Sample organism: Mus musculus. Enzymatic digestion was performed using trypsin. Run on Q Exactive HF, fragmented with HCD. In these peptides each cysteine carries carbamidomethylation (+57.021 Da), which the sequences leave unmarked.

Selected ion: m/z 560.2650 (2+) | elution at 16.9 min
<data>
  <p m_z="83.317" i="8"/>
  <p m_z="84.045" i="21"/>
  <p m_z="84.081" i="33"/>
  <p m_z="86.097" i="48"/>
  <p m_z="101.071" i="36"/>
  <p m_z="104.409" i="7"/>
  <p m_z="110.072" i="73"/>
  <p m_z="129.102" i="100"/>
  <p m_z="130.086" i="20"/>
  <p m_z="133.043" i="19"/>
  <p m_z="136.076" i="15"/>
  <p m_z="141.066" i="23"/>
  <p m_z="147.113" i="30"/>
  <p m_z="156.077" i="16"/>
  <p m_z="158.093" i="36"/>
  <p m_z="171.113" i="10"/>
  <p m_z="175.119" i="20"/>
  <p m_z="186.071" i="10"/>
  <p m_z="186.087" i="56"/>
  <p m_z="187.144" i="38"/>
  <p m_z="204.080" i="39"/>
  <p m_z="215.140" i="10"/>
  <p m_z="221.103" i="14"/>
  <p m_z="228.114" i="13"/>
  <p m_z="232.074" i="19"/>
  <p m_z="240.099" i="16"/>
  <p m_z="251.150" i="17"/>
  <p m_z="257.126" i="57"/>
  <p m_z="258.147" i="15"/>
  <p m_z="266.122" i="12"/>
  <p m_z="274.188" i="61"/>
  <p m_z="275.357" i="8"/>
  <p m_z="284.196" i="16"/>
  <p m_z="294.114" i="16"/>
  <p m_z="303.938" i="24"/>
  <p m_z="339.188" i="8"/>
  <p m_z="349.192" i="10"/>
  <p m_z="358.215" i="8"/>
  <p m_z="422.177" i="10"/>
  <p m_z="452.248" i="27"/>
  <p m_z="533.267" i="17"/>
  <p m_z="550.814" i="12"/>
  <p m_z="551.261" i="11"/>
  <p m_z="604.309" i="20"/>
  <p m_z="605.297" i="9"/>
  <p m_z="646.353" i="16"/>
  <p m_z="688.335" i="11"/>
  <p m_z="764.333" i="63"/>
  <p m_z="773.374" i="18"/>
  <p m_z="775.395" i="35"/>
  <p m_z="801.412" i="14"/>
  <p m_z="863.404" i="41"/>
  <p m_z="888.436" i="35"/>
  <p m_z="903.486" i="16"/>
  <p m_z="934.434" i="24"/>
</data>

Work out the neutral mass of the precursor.
1118.515 Da [(m/z − 1.00728) × 2].

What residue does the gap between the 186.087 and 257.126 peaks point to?
For a gap of 71.039, the match is alanine (A), with residue mass 71.037.

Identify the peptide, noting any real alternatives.
NAAVCAGSDVR [0.99]

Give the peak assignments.
175.12 (y1 +R), 274.19 (y2 +V), 533.27 (y5 +GSD), 604.31 (y6 +A), 764.33 (y7 +C), 863.40 (y8 +V), 934.43 (y9 +A), 186.09 (b2 +NA), 257.13 (b3 +A), 240.10 (b3-NH3), 158.09 (a2), 551.26 (prec-H2O++), 133.04 (immonium C(cam))

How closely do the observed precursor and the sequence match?
m/z calculated: 560.2642. Resulting error: +1.4 ppm.

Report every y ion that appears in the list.
y1, y2, y5, y6, y7, y8 and y9.

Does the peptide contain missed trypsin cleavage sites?
None.